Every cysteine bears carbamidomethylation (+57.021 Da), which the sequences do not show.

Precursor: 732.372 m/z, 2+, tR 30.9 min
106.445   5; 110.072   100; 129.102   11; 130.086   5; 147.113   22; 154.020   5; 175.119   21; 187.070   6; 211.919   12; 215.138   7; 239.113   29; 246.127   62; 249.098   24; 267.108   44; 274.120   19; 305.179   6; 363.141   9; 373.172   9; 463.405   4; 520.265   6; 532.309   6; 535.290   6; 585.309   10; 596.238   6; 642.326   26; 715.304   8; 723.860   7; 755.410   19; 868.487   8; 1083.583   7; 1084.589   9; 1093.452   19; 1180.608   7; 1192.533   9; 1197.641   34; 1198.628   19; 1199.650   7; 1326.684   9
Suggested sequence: HENNTLLGHTATR
Match confidence: 99%
Mods: none | Share of listed intensity explained: 61% | Measured neutral mass: 1462.729 Da
Assigned peaks: imm. H 110.072, b2 267.108, y11 1197.641, a2 239.113, y6 642.326, b2-H2O 249.098, y1 175.119, y7 755.410, y5 585.309, y12 1326.684, y10 isotope 1084.589, b3-H2O 363.141, y8 868.487, int. TL 215.138, p-NH3++ 723.860, y10 1083.583, y11-NH3 1180.608, b5 596.238

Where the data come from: Recorded for this sample: organism: human gut metagenome; material: feces. The digest was prepared with trypsin. Spectrometer: Q Exactive HF.